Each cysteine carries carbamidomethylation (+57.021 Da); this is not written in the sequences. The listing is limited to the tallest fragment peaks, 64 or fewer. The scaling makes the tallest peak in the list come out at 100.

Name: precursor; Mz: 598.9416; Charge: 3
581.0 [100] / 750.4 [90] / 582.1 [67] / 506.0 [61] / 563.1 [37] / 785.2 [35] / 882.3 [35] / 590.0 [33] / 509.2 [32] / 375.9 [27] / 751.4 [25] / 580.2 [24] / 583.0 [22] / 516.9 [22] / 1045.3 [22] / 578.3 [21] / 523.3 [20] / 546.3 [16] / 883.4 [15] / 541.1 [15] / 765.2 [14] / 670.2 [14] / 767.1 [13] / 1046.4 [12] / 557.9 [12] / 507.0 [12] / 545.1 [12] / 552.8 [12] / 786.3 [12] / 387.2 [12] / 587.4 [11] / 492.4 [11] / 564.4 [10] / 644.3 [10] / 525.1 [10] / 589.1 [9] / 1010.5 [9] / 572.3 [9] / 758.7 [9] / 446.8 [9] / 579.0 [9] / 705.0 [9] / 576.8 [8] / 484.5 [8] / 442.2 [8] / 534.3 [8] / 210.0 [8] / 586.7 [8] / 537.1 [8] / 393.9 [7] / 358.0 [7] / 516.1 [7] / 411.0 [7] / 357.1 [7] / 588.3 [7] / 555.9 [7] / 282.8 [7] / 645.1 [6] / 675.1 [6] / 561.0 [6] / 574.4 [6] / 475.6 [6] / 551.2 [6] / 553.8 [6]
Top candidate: YDDLYDPYFDLDIK, 0.99
Calculated monoisotopic mass: 1793.8036 Da
Precursor error: -0.3 ppm
Matched intensity: 38%
Backbone bonds with an ion: 5 of 13
Order not fixed by the main ion series: Y1-D2, D3-Y5, F9-K14
Annotation: 357.1 = y3-H2O+ | 442.2 = b7++ | 506.0 = y8++ | 523.3 = b8++ | 563.1 = y9++ | 670.2 = b5+ | 750.4 = y6+ | 751.4 = y6+ iso1 | 758.7 = y12++ | 767.1 = b6-H2O+ | 785.2 = b6+ | 786.3 = b6+ iso1 | 882.3 = b7+ | 883.4 = b7+ iso1 | 1010.5 = y8+ | 1045.3 = b8+ | 1046.4 = b8+ iso1

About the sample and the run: The digesting enzyme was trypsin. Fragmentation by CID. MS2 resolution: low (0.5 m/z tolerance).